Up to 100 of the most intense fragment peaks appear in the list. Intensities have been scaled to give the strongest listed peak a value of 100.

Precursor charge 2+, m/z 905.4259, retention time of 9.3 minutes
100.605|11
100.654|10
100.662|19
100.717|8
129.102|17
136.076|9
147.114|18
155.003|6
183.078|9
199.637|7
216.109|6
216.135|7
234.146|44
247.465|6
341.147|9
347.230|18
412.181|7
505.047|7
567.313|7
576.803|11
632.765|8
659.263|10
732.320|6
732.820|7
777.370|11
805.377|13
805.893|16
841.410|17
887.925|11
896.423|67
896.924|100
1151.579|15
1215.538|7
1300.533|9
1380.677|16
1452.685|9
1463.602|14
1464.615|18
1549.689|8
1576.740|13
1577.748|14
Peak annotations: 147.114 (y1) | 234.146 (y2) | 347.230 (y3) | 567.313 (y5) | 1151.579 (y12) | 1380.677 (y15) | 805.377 (y18++) | 659.263 (b8) | 1300.533 (b16) | 1463.602 (b17) | 732.320 (b17++) | 129.102 (y1-H2O) | 216.135 (y2-H2O) | 183.078 (b2-H2O) | 341.147 (b4-H2O) | 412.181 (b5-H2O) | 896.423 (precursor-H2O++) | 896.924 (precursor-NH3++) | 136.076 (imm Y) | 732.820 (b17++ isotope) | 1464.615 (b17 isotope)
Match: EAGTAGGDGERGGGAGYLSK
Posterior probability: 0.90
Mods: none | Formula: C73H116N24O30 | Calculated mass: 1808.8289 Da | Backbone bonds with an ion: 8 of 19 | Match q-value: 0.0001 | Measured neutral mass: 1808.837 Da | Residues the ladder does not order: E1-A2, G3-A5, G6-D8, G9-A15

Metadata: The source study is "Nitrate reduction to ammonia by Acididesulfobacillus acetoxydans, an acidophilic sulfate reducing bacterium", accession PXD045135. The sample is from Acididesulfobacillus acetoxydans. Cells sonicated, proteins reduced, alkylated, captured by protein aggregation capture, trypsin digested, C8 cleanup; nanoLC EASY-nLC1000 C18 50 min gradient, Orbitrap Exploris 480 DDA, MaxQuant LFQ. Sample conditions: strain: DSM 29876; material: cells; medium: anoxic basal medium with glycerol and yeast extract; time: mid-exponential phase; treatment: sulfate as electron acceptor (20 mM sulfate). Proteins were subjected to digestion with trypsin. Precursors were fragmented using HCD; instrument: Orbitrap Exploris 480.